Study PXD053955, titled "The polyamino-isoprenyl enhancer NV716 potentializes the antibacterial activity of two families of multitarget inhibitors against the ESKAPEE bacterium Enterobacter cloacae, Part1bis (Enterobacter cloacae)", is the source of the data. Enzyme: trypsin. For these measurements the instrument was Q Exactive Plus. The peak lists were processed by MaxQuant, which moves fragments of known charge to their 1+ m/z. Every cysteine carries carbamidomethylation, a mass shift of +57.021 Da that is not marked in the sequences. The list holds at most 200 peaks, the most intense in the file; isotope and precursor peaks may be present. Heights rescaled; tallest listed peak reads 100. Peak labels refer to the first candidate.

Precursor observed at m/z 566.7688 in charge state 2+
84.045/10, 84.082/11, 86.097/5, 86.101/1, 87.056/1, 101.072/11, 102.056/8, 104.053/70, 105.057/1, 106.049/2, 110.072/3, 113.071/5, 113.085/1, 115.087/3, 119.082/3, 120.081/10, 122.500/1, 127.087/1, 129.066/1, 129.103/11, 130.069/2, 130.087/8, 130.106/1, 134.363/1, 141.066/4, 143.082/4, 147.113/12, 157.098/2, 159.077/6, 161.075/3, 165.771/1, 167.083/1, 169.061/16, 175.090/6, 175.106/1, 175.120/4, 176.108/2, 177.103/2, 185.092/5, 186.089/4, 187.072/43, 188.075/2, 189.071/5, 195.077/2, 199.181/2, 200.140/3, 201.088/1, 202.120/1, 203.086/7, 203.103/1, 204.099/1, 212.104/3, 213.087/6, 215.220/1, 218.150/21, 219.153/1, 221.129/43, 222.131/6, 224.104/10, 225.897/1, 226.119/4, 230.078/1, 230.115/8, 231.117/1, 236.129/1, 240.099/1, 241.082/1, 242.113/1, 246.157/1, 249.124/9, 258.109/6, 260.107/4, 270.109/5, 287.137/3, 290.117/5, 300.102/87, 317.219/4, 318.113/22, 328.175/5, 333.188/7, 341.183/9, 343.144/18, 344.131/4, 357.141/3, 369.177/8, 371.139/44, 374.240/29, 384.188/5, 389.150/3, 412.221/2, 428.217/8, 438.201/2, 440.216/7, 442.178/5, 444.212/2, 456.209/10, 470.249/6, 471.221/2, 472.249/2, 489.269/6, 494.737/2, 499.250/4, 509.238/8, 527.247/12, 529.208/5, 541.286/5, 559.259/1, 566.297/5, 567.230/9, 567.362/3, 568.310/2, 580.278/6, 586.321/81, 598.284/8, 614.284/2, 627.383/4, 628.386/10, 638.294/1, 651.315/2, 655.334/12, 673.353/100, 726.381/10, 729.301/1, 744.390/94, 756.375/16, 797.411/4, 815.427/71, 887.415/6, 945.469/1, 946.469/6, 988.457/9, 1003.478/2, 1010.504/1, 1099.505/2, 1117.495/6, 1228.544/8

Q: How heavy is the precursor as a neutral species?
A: Mass (neutral) 1131.523 Da, computed as (m/z − 1.00728) × 2.

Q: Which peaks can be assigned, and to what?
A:
84.045  Imm-E-H2O
84.082  Imm-K-NH3
102.056  a1
104.053  Imm-M
105.057  Imm-M iso1
115.087  internal AA-CO
129.103  y1-H2O
130.087  y1-NH3
130.106  y1-H2O iso1
143.082  internal AA
147.113  y1
157.098  internal GV
159.077  a2
161.075  internal GM-CO
167.083  internal SP-H2O
169.061  b2-H2O
175.090  internal MA-CO
185.092  internal SP
187.072  b2
188.075  b2 iso1
189.071  internal GM
200.140  y2-H2O
203.086  internal MA
212.104  internal AAS-H2O
213.087  internal PD
218.150  y2
219.153  y2 iso1
230.115  internal AAS
231.117  internal AAS iso1
260.107  internal GMA
270.109  internal PDG
290.117  a3
300.102  b3-H2O
317.219  y3
318.113  b3
328.175  y7-H2O++
357.141  internal SPDG
369.177  internal PDGV
371.139  b4-H2O
374.240  y4
389.150  b4
440.216  internal PDGVA
442.178  b5-H2O
489.269  y5
529.208  b6-H2O
586.321  y6
673.353  y7
726.381  y8-H2O
744.390  y8
797.411  y9-H2O
815.427  y9
946.469  y10

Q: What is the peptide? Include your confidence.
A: EGMAASPDGVAK
Certainty: very strong

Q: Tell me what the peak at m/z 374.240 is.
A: m/z 374.240 represents y4, namely the last 4 residues (GVAK), charge 1+.

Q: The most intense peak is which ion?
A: m/z 673.353 is y7: the last 7 residues (SPDGVAK), charge 1+.

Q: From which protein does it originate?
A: Alkyl hydroperoxide reductase protein C22 (HWQ14_22465, A0A7H8UKU8), residues 180 to 191 (not unique: other genes encoding it, 3).